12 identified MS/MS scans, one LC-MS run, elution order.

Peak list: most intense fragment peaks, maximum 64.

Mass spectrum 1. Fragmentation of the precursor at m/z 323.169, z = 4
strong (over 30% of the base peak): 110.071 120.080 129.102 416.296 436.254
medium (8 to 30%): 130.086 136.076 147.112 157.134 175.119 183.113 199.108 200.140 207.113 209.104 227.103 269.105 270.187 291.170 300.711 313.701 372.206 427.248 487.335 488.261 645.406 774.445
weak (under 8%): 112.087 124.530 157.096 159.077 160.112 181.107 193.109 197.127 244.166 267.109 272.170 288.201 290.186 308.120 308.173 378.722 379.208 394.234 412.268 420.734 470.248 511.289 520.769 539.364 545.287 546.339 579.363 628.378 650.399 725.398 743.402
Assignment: HMSFHAYIRK (0.99)
Modifications: none
Molecular formula: C59H88N18O13S
Neutral mass: 1288.647 Da
Fragment assignments:
110.071 → H immonium
112.087 → R-NH3 immonium
120.080 → F immonium
129.102 → y1-H2O
130.086 → y1-NH3
136.076 → Y immonium
147.112 → y1
200.140 → y3-NH3++
269.105 → b2
290.186 → y4++
394.234 → y6++
416.296 → y3
511.289 → y8++
579.363 → y4
650.399 → y5

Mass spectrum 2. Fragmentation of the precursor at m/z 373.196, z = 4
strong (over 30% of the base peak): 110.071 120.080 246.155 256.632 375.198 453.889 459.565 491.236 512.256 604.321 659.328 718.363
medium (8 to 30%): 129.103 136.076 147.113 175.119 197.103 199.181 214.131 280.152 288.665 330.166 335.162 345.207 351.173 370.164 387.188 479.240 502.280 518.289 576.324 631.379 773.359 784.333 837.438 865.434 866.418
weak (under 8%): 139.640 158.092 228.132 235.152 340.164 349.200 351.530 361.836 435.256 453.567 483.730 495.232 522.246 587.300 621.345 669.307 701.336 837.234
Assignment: LGRYNLNFHEAR (0.99)
Modifications: none
Molecular formula: C66H100N22O18
Neutral mass: 1488.755 Da
Fragment assignments:
110.071 → H immonium
120.080 → F immonium
136.076 → Y immonium
158.092 → y1-NH3
175.119 → y1
214.131 → internal-GR
228.132 → internal-NL
246.155 → y2
256.632 → y4++
330.166 → y5++
375.198 → y3
387.188 → y6++
459.565 → y11+++
491.236 → internal-GRYN
495.232 → y4-NH3
512.256 → y4
576.324 → a5
587.300 → b5-NH3
604.321 → b5
659.328 → y5
773.359 → y6

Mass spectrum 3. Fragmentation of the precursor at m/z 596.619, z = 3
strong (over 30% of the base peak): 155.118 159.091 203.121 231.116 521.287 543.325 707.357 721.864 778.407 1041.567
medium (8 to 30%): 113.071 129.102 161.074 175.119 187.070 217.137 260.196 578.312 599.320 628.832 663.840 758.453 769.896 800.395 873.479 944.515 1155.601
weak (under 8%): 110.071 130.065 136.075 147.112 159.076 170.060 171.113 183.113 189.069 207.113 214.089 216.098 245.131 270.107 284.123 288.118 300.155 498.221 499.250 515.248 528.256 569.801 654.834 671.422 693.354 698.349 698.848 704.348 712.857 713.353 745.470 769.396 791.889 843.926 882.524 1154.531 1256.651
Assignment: GMWSEGNGSHTIRDLK (0.99)
Modifications: none
Molecular formula: C75H118N24O25S
Neutral mass: 1786.835 Da
Fragment assignments:
110.071 → H immonium
129.102 → y1-H2O
147.112 → y1
159.091 → W immonium
161.074 → a2
189.069 → b2
260.196 → y2
599.320 → y11++
654.834 → y12-H2O++
663.840 → y12++
698.349 → y13-H2O++
698.848 → y13-NH3++
707.357 → y13++
791.889 → y14-NH3++
800.395 → y14++
Likely co-fragmented peptide: VMLGETNPADSKPGTIR (3+), giving y1 175.119, b2 231.116, y5 543.325, y6 671.422, y7 758.453, y8 873.479, y9 944.515, y10 1041.567, y12 1256.651

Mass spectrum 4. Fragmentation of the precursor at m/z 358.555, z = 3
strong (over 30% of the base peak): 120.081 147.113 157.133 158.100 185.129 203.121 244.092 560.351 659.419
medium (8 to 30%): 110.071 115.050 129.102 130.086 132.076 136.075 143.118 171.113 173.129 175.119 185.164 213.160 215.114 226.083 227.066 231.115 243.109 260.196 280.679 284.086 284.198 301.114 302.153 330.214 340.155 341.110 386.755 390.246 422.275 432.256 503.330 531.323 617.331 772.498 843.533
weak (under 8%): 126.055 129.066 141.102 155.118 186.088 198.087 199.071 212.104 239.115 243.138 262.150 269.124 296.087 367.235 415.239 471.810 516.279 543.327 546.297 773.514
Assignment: MVAIVGLSRK (0.99)
Modifications: none
Molecular formula: C47H88N14O12S
Neutral mass: 1072.643 Da
Fragment assignments:
129.102 → y1-H2O
130.086 → y1-NH3
143.118 → internal-VA-CO
147.113 → y1
157.133 → internal-AI-CO
171.113 → internal-VA
185.129 → internal-AI
185.164 → internal-IV-CO
203.121 → a2
213.160 → internal-IV
231.115 → b2
280.679 → y5++
284.198 → internal-VAI
302.153 → b3
330.214 → y6++
386.755 → y7++
390.246 → y3
415.239 → b4
422.275 → y8++
471.810 → y9++
503.330 → y4
543.327 → y5-NH3
560.351 → y5
659.419 → y6
772.498 → y7
843.533 → y8

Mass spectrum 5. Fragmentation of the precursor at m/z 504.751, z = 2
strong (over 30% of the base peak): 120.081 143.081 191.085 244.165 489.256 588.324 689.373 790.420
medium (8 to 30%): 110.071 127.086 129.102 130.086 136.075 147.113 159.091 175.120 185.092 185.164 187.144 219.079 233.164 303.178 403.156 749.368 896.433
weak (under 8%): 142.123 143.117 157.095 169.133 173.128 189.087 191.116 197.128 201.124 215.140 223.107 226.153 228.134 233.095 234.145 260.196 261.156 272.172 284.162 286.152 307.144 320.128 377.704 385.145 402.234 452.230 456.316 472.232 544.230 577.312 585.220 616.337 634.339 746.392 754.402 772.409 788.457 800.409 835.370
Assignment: SMTTVWQR (0.99)
Modifications: none
Molecular formula: C43H69N13O13S
Neutral mass: 1007.487 Da
Fragment assignments:
159.091 → W immonium
175.120 → y1
191.085 → a2
219.079 → b2
286.152 → y2-NH3
303.178 → y2
320.128 → b3
452.230 → y7-H2O++
472.232 → y3-NH3
489.256 → y3
588.324 → y4
689.373 → y5
772.409 → y6-H2O
790.420 → y6

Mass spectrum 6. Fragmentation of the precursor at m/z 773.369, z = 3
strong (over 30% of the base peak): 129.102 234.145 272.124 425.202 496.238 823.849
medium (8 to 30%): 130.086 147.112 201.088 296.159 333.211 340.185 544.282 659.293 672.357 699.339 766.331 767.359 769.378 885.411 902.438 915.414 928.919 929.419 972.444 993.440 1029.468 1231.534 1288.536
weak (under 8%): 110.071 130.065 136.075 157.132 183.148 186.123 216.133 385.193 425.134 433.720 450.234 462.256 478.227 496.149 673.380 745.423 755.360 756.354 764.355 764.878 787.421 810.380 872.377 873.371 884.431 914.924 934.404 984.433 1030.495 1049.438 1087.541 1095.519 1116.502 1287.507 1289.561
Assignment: ALQRDDWSGSDGKDDPIEVSK (0.99)
Modifications: none
Molecular formula: C97H152N28O38
Neutral mass: 2317.085 Da
Fragment assignments:
129.102 → y1-H2O
130.086 → y1-NH3
147.112 → y1
157.132 → a2
186.123 → internal-GK
216.133 → y2-H2O
234.145 → y2
296.159 → b3-NH3
333.211 → y3
340.185 → internal-PIE
462.256 → y4
544.282 → y10++
699.339 → b6
766.331 → b14++
767.359 → p-H2O+++
787.421 → y7
810.380 → y15++
823.849 → b15++
872.377 → b16++
884.431 → y8-H2O
885.411 → b7
902.438 → y8
928.919 → b17++
929.419 → b17++ M+1
972.444 → b8
984.433 → b18-H2O++
993.440 → b18++
1029.468 → b9
1087.541 → y10
1116.502 → b10
1231.534 → b11
1288.536 → b12

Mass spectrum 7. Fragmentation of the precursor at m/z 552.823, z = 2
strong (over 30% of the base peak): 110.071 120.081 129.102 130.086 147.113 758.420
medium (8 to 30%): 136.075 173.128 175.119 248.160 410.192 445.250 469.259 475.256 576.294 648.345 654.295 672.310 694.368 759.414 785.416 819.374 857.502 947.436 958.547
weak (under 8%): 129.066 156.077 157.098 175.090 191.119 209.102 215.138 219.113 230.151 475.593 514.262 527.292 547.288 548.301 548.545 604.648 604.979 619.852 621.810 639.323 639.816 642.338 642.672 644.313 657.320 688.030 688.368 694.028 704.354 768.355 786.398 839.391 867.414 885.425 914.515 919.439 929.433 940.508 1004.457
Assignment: LYRLPDVTK (0.90)
Modifications: none
Molecular formula: C51H85N13O14
Neutral mass: 1103.631 Da
Fragment assignments:
129.102 → y1-H2O
130.086 → y1-NH3
136.075 → Y immonium
147.113 → y1
230.151 → y2-H2O
248.160 → y2
758.420 → b6

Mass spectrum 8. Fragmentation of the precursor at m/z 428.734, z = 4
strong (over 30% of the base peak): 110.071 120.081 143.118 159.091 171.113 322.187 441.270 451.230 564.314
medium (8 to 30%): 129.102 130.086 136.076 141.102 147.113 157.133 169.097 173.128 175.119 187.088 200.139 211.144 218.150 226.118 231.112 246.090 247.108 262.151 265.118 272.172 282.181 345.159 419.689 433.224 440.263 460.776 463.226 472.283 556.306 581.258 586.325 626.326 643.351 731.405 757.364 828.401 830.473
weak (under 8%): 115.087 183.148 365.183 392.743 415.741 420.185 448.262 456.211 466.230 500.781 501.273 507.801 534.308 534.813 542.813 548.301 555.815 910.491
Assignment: NMVPQQALVIREGEK (0.90)
Modifications: none
Molecular formula: C73H126N22O23S
Neutral mass: 1710.907 Da
Fragment assignments:
129.102 → y1-H2O
130.086 → y1-NH3
147.113 → y1
246.090 → b2
345.159 → b3
415.741 → y7++
472.283 → y8++
507.801 → y9++
731.405 → y6
830.473 → y7

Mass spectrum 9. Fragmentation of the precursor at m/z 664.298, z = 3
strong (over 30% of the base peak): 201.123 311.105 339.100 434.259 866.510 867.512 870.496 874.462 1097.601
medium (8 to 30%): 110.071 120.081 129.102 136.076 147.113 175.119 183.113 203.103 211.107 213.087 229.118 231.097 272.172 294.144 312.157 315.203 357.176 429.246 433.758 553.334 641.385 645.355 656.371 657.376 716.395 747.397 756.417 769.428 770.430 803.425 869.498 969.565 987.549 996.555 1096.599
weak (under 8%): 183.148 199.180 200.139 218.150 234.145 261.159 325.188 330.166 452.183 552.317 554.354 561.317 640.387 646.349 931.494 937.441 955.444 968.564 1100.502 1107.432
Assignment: SEC(cam)SRAEETGHWLWSR (0.90)
Modifications: carbamidomethylation on C3
Molecular formula: C84H123N27O28S
Neutral mass: 1989.872 Da
Fragment assignments:
110.071 → H immonium
175.119 → y1
561.317 → y4
747.397 → y5
1107.432 → b10

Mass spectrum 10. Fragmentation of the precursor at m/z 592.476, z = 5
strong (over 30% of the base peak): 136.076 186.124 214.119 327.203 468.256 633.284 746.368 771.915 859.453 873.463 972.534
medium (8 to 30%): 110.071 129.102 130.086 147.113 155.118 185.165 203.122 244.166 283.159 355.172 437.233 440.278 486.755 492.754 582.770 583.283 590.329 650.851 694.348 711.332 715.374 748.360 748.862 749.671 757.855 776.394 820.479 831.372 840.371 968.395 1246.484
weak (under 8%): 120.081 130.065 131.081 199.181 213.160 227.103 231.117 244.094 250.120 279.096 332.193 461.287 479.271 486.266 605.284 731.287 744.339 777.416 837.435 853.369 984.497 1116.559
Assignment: ESRLPEDDERPPEEYDQPWEWKK (0.90)
Modifications: none
Molecular formula: C131H188N34O45
Neutral mass: 2957.344 Da
Fragment assignments:
129.102 → y1-H2O
130.086 → y1-NH3
136.076 → Y immonium
147.113 → y1
283.159 → b5-H2O++
355.172 → b3-H2O
437.233 → y6++
461.287 → y3
468.256 → b4-H2O
486.266 → b4
492.754 → y7-NH3++
590.329 → y4
605.284 → b10-H2O++
694.348 → b6-H2O
711.332 → b12++
731.287 → internal-PPEEYD
749.671 → y17+++
831.372 → b14-H2O++
840.371 → b14++
873.463 → y6
984.497 → y7-NH3
1116.559 → y8

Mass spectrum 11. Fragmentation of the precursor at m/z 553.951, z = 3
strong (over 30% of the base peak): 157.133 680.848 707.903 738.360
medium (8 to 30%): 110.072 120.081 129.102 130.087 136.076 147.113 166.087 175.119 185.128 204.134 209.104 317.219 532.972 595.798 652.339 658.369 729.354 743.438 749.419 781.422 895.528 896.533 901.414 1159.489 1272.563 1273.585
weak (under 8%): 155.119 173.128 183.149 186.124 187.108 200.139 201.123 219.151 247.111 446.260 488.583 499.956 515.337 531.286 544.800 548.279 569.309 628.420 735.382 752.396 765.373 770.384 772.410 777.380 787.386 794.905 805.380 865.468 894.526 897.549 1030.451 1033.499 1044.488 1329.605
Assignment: ALDGLQREAMEELGK (0.99)
Modifications: none
Molecular formula: C69H118N20O25S
Neutral mass: 1658.831 Da
Fragment assignments:
129.102 → y1-H2O
130.087 → y1-NH3
147.113 → y1
157.133 → a2
185.128 → b2
186.124 → y2-H2O
187.108 → y2-NH3
204.134 → y2
317.219 → y3
446.260 → y4
548.279 → p-NH3+++
595.798 → y10++
652.339 → y11++
680.848 → y12++
729.354 → y13-H2O++
738.360 → y13++
777.380 → y7
794.905 → y14++

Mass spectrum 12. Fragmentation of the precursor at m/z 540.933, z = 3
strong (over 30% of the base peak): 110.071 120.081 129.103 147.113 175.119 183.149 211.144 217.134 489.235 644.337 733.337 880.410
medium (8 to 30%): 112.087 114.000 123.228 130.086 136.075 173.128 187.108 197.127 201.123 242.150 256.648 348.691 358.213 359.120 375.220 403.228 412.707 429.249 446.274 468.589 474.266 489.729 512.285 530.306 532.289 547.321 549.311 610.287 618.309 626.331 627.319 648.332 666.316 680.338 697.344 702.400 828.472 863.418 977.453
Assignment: PLFATNPFDQDVEK (0.99)
Modifications: none
Molecular formula: C74H109N17O24
Neutral mass: 1619.777 Da
Fragment assignments:
120.081 → F immonium
129.103 → y1-H2O
130.086 → y1-NH3
147.113 → y1
183.149 → a2
211.144 → b2
358.213 → b3
359.120 → internal-DQD
375.220 → y3
429.249 → b4
489.235 → y8++
512.285 → b5-H2O
530.306 → b5
618.309 → y5
626.331 → b6-H2O
627.319 → b6-NH3
644.337 → b6
733.337 → y6
880.410 → y7
977.453 → y8

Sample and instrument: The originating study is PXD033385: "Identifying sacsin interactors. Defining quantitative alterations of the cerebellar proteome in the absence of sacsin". Species listed for the study: Homo sapiens and Mus musculus. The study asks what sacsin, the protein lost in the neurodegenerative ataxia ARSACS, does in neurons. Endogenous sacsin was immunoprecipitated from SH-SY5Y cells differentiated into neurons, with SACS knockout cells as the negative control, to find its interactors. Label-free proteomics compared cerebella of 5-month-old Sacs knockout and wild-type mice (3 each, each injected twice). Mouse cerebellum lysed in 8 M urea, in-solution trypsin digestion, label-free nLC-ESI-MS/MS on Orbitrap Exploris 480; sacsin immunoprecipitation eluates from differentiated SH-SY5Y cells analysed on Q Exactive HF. The sample: strain: C57BL/6; material: cerebellum; genotype: wild type; extract: whole tissue lysate (8 M urea); method: Orbitrap Exploris 480. For digestion, trypsin was used. The fragmentation method was HCD.